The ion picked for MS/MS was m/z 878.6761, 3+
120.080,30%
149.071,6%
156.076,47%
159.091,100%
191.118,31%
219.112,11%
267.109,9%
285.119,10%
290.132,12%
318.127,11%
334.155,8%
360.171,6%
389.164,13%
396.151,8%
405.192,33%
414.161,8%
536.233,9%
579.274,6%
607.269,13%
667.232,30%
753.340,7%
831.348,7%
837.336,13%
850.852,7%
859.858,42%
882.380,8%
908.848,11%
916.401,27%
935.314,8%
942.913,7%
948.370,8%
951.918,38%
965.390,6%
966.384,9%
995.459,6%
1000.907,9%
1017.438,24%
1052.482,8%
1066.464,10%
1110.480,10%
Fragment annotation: none
Top candidate: unidentified

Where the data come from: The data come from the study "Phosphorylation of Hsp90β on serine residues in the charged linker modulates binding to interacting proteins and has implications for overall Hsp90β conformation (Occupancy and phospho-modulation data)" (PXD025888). organism=Homo sapiens. The spectra were recorded on Orbitrap Fusion.